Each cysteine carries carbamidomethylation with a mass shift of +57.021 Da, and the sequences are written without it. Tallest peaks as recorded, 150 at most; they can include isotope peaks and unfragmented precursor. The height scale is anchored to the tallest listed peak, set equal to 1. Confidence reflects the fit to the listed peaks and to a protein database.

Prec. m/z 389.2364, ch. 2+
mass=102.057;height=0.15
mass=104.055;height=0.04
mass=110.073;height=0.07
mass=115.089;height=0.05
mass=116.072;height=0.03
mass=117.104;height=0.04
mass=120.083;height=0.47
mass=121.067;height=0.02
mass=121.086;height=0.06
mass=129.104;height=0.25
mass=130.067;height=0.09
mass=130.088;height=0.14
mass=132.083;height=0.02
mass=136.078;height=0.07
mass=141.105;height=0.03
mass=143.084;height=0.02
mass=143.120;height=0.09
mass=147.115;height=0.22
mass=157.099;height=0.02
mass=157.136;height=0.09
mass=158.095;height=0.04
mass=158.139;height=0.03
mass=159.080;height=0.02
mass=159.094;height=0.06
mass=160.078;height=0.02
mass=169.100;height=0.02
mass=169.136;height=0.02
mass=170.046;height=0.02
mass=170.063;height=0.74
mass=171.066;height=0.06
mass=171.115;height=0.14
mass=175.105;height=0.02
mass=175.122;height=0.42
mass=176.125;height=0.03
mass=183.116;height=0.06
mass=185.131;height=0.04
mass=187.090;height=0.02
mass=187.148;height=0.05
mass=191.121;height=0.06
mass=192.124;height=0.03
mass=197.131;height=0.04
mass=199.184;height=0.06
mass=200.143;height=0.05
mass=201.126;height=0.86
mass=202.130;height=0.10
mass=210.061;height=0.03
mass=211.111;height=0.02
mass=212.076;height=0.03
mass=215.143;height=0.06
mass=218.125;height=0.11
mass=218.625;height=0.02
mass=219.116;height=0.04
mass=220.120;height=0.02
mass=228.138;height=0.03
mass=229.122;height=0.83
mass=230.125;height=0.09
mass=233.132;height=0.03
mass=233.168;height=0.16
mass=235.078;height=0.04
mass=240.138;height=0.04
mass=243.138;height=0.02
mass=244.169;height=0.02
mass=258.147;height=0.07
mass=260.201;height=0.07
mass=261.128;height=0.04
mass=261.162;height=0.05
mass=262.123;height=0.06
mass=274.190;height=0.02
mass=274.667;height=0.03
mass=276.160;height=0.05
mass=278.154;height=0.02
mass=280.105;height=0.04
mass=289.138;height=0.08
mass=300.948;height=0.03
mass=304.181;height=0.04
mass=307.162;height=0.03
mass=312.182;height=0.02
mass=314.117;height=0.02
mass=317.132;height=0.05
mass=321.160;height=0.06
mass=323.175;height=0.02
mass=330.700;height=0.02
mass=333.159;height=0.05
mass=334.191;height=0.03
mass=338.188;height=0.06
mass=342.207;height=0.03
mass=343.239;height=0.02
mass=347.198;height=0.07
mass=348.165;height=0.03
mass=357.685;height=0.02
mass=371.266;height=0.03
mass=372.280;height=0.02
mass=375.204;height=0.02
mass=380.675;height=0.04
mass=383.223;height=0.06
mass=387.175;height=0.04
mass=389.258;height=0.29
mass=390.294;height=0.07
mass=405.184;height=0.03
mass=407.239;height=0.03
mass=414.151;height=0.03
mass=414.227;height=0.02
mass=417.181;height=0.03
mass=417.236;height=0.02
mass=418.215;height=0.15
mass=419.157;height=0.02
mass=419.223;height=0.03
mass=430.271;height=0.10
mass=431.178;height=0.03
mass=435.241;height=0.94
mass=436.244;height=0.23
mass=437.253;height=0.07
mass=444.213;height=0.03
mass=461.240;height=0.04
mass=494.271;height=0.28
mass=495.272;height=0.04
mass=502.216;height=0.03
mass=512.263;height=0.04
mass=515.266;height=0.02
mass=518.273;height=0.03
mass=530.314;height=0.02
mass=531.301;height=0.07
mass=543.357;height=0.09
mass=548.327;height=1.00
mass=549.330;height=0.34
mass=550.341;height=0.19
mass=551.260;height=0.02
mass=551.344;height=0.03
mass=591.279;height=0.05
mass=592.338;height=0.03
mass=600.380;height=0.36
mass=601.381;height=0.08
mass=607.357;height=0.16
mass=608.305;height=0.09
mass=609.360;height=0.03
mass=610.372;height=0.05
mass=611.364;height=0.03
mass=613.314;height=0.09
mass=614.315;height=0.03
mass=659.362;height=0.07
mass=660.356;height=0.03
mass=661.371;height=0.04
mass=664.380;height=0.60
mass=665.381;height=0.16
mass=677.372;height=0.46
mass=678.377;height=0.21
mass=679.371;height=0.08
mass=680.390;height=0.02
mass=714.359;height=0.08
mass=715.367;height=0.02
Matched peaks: y6 = 664.38; y6-64 = 600.38; y4 = 494.27; y1-18 = 129.10; y1 = 147.12; y6 13C = 665.38; y5 = 607.36; y1-17 = 130.09; b2 = 171.12; y4-64 = 430.27; a2 = 143.12; y5-64 = 543.36; y6-64 13C = 601.38; y2 = 260.20; imm M = 104.06; y4 13C = 495.27; y5^2 = 304.18; y3 = 407.24; b5 = 518.27; y3-64 = 343.24
Peptide matches: {"LGISM(+15.99)IK": "90%"}
PTMs: oxidation on M5
Formula: C34H64N8O10S
Theoretical neutral mass: 776.4466 Da
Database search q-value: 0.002
From protein: GTP pyrophosphokinase (rsh, A0A1D2KV69)
Residues: 178-184
Protein's organism: Brochothrix thermosphacta
Order not shown by the fragments: none

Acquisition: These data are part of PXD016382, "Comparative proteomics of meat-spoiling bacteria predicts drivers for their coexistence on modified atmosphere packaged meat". Conditions of this sample: material: bacterial cells; medium: meat simulation medium; time: exponential growth phase. The protease here was trypsin. Acquired on Q Exactive HF-X with HCD.